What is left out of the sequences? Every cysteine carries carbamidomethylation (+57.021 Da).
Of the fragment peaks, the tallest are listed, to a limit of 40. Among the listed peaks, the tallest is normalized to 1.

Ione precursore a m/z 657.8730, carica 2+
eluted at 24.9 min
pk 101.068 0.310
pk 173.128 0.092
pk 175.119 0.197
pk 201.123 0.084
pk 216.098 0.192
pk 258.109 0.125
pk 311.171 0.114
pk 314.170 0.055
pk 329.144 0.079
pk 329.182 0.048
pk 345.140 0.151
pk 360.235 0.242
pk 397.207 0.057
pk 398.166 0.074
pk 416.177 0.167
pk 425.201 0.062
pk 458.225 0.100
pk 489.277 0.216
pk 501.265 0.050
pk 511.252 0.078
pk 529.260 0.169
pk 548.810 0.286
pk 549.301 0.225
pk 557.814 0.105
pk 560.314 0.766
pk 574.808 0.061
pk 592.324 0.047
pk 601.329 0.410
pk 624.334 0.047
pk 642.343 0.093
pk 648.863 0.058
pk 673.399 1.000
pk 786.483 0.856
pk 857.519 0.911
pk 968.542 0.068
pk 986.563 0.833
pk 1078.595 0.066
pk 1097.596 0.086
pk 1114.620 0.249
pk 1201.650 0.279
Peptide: ISQEALLAEGKR (0.99)
Chemical formula: C56H99N17O19 | Calculated mass: 1313.7303 Da | Matched intensity: 92% | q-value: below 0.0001 | Species: Sordaria macrospora | Observed mass: 1313.731 Da | Stretches of unproven order: G10-K11
Interpreted peaks:
pk 101.068 0.310 = ?
pk 173.128 0.092 = a2
pk 175.119 0.197 = y1
pk 201.123 0.084 = b2
pk 216.098 0.192 = int(SQ)
pk 258.109 0.125 = int(QE)
pk 311.171 0.114 = b3-18
pk 314.170 0.055 = int(EAL)
pk 329.144 0.079 = int(QEA)
pk 329.182 0.048 = b3
pk 345.140 0.151 = int(SQE)
pk 360.235 0.242 = y3
pk 397.207 0.057 = ?
pk 398.166 0.074 = ?
pk 416.177 0.167 = int(SQEA)
pk 425.201 0.062 = ?
pk 458.225 0.100 = b4
pk 489.277 0.216 = y4
pk 501.265 0.050 = a5
pk 511.252 0.078 = b5-18
pk 529.260 0.169 = b5
pk 548.810 0.286 = y10-18^2
pk 549.301 0.225 = y10-17^2
pk 557.814 0.105 = y10^2
pk 560.314 0.766 = y5
pk 574.808 0.061 = ?
pk 592.324 0.047 = y11-18^2
pk 601.329 0.410 = y11^2
pk 624.334 0.047 = b6-18
pk 642.343 0.093 = b6
pk 648.863 0.058 = precursor-18^2
pk 673.399 1.000 = y6
pk 786.483 0.856 = y7
pk 857.519 0.911 = y8
pk 968.542 0.068 = ?
pk 986.563 0.833 = y9
pk 1078.595 0.066 = ?
pk 1097.596 0.086 = y10-17
pk 1114.620 0.249 = y10
pk 1201.650 0.279 = y11

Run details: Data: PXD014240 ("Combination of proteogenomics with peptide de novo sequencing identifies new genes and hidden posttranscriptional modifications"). Sampled organism(s): Sordaria macrospora. The protein sample was treated with trypsin for digestion.